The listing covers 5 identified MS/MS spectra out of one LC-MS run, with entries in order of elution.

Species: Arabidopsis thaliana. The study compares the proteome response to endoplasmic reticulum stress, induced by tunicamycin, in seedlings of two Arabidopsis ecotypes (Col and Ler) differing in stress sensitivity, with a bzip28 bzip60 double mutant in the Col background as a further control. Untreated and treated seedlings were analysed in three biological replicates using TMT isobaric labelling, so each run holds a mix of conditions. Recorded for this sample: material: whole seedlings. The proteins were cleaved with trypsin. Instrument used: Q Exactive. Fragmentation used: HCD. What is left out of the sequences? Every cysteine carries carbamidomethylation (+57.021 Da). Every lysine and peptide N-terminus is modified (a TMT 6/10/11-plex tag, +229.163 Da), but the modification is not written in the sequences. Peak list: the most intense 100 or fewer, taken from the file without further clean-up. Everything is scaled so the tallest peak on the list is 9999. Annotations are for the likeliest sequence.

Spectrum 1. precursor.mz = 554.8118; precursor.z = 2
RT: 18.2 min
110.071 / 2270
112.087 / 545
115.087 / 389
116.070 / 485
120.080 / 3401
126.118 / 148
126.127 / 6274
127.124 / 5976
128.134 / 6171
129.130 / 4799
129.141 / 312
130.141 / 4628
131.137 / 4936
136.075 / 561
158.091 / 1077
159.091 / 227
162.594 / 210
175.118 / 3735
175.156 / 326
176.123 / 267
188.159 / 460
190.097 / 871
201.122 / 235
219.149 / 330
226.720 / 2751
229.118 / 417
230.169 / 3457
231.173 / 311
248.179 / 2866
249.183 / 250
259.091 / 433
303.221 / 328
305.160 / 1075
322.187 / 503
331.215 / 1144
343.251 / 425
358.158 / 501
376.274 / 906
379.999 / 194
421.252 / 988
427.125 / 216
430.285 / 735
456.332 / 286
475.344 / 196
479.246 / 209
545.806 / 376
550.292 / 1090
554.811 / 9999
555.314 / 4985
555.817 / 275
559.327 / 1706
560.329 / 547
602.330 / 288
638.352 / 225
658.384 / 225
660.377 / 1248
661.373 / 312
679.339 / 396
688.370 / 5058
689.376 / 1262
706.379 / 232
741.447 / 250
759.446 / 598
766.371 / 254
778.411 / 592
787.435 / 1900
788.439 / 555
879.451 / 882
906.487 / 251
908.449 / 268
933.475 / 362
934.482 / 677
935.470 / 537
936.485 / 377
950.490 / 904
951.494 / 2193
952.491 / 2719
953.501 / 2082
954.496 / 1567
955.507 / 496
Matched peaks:
175.118  y1
322.187  y2
421.252  y3
550.292  y4
679.339  y5
778.411  y6
331.215  b1
430.285  b2
559.327  b3
688.370  b4
787.435  b5
158.091  y1-NH3
305.160  y2-NH3
303.221  a1
660.377  a4
759.446  a5
545.806  parent-H2O^2
554.811  parent^2
201.122  internal VE-CO
229.118  internal VE
259.091  internal EE
358.158  internal VEE
112.087  imm(R-NH3)
120.080  imm(F)
230.169  tag ion
126.118  tag reporter
126.127  tag reporter
127.124  tag reporter
128.134  tag reporter
129.130  tag reporter
129.141  tag reporter
130.141  tag reporter
131.137  tag reporter
176.123  y1+i
231.173  tag ion+i
555.314  parent^2+i
555.817  parent^2+2i
560.329  b3+i
661.373  a4+i
689.376  b4+i
788.439  b5+i
Best candidate: TVEEVFR
Estimated confidence: 0.99
Precursor error: -3.3 ppm | Observed mass: 1107.609 Da

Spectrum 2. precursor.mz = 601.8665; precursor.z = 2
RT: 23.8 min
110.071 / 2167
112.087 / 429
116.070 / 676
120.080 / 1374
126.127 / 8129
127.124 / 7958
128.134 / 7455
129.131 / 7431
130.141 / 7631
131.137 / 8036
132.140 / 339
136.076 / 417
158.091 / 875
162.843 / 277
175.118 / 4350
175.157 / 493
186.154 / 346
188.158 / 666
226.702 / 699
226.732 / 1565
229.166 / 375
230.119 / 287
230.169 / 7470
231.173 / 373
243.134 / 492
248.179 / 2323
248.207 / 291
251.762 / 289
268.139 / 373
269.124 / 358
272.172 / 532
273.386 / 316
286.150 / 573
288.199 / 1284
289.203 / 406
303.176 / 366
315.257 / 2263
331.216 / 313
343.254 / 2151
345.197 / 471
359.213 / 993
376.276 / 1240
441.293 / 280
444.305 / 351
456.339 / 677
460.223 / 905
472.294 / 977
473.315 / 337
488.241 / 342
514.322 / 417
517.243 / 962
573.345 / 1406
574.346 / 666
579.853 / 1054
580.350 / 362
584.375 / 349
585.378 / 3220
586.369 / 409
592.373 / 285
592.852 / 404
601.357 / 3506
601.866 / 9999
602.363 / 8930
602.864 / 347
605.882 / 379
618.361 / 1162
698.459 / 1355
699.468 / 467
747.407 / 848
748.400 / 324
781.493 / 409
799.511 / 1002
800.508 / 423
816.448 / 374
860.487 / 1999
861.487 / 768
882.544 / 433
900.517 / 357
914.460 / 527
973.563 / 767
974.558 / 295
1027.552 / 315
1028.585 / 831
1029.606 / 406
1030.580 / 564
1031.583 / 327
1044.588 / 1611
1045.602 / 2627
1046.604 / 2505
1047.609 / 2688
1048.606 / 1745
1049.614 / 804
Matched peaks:
175.118  y1
303.176  y2
618.361  y5
747.407  y6
860.487  y7
343.254  b1
456.339  b2
585.378  b3
698.459  b4
799.511  b5
158.091  y1-NH3
286.150  y2-NH3
488.241  y4-NH3
781.493  b5-H2O
882.544  b6-H2O
315.257  a1
592.852  parent-H2O^2
601.866  parent^2
112.087  imm(R-NH3)
230.169  tag ion
126.127  tag reporter
127.124  tag reporter
128.134  tag reporter
129.131  tag reporter
130.141  tag reporter
131.137  tag reporter
132.140  tag reporter+i
231.173  tag ion+i
602.363  parent^2+i
602.864  parent^2+2i
699.468  b4+i
748.400  y6+i
800.508  b5+i
861.487  y7+i
Best candidate: IIELTTQR
Estimated confidence: 0.99
Precursor error: -4.1 ppm | Observed mass: 1201.718 Da

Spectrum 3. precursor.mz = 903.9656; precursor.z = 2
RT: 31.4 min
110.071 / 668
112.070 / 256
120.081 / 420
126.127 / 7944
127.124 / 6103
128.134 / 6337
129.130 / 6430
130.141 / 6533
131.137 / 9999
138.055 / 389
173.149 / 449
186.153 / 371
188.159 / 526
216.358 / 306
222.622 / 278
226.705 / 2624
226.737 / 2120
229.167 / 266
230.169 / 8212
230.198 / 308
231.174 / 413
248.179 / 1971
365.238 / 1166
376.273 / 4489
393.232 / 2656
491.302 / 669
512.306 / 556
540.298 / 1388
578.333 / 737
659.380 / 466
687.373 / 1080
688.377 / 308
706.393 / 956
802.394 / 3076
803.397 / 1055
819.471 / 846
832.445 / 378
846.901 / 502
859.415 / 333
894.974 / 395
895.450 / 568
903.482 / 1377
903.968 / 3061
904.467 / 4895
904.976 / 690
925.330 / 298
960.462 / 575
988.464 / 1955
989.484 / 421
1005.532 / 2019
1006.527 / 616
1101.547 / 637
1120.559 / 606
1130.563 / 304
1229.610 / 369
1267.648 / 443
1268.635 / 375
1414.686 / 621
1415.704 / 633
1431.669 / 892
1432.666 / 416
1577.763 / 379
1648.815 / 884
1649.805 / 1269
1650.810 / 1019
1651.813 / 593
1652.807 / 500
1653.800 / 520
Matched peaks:
376.273  y1
491.302  y2
578.333  y3
706.393  y4
819.471  y5
1005.532  y7
1120.559  y8
1267.648  y9
1414.686  y10
393.232  b1
540.298  b2
687.373  b3
802.394  b4
859.415  b5
988.464  b6
1101.547  b7
1229.610  b8
1431.669  b10
688.377  y4-H2O
365.238  a1
512.306  a2
659.380  a3
960.462  a6
894.974  parent-H2O^2
895.450  parent-NH3^2
903.968  parent^2
120.081  imm(F)
230.169  tag ion
126.127  tag reporter
127.124  tag reporter
128.134  tag reporter
129.130  tag reporter
130.141  tag reporter
131.137  tag reporter
231.174  tag ion+i
803.397  b4+i
904.467  parent^2+i
904.976  parent^2+2i
989.484  b6+i
1006.527  y7+i
1268.635  y9+i
1415.704  y10+i
1432.666  b10+i
Best candidate: YFFDGEIQSDK
Estimated confidence: 0.99
Precursor error: -4.2 ppm | Observed mass: 1805.917 Da

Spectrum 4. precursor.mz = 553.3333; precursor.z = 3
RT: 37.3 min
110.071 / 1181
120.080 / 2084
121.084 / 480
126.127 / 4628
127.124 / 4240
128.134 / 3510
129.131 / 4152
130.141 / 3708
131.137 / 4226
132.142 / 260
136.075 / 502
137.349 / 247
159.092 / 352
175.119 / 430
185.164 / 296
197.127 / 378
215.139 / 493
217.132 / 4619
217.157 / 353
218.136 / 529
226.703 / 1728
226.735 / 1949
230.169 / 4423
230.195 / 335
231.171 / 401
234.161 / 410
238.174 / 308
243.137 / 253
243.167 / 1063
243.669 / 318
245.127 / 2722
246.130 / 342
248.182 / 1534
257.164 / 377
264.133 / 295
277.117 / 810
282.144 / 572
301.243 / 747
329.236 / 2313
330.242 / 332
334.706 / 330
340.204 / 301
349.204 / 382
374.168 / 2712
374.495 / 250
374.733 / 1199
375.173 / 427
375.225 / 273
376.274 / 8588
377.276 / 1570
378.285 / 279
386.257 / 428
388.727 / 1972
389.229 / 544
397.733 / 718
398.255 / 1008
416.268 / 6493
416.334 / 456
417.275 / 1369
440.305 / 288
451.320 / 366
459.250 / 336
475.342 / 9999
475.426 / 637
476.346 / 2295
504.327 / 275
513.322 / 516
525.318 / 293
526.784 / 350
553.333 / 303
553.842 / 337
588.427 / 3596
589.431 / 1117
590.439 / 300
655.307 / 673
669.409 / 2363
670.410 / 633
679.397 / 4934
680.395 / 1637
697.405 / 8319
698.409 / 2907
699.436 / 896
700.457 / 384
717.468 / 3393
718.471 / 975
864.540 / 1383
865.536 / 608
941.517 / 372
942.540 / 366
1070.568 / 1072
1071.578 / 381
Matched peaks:
376.274  y1
475.342  y2
238.174  y2^2
588.427  y3
717.468  y4
864.540  y5
329.236  b1
416.268  b2
513.322  b3
697.405  b5
941.517  b7
1070.568  b8
398.255  b2-H2O
679.397  b5-H2O
301.243  a1
669.409  a5
553.333  parent^3
215.139  internal EI-CO
217.132  internal PF-CO
243.137  internal EI
245.127  internal PF
264.133  internal SPP-H2O
277.117  internal FE
282.144  internal SPP
374.168  internal PFE
655.307  internal PPSPFE
120.080  imm(F)
230.169  tag ion
126.127  tag reporter
127.124  tag reporter
128.134  tag reporter
129.131  tag reporter
130.141  tag reporter
131.137  tag reporter
121.084  imm(F)+i
132.142  tag reporter+i
218.136  internal PF-CO+i
231.171  tag ion+i
246.130  internal PF+i
330.242  b1+i
375.173  internal PFE+i
377.276  y1+i
378.285  y1+2i
417.275  b2+i
476.346  y2+i
589.431  y3+i
590.439  y3+2i
670.410  a5+i
680.395  b5-H2O+i
698.409  b5+i
718.471  y4+i
865.536  y5+i
1071.578  b8+i
Best candidate: VSPPSPFEIVK
Estimated confidence: 0.99
Precursor error: -4.6 ppm | Observed mass: 1656.978 Da

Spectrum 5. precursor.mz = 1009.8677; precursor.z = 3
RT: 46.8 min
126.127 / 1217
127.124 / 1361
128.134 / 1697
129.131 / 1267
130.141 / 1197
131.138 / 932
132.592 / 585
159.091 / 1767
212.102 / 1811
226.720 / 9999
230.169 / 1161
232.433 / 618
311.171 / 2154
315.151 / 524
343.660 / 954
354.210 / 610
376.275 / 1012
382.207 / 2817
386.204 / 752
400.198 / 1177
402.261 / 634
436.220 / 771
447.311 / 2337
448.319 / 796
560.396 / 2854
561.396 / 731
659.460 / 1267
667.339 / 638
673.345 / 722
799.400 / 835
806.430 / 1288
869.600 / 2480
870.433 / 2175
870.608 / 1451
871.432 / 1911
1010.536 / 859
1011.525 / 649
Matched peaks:
376.275  y1
447.311  y2
560.396  y3
659.460  y4
869.600  y6
343.660  b4^2
799.400  b5
400.198  b5^2
870.433  b6
806.430  b6-CH4SO
159.091  imm(W)
230.169  tag ion
126.127  tag reporter
127.124  tag reporter
128.134  tag reporter
129.131  tag reporter
130.141  tag reporter
131.138  tag reporter
448.319  y2+i
561.396  y3+i
870.608  y6+i
871.432  b6+i
Best candidate: GHDM(ox)LAPFTAGWQSADLDPLVIAK
Estimated confidence: 0.90
Precursor error: -4.2 ppm | Observed mass: 3026.581 Da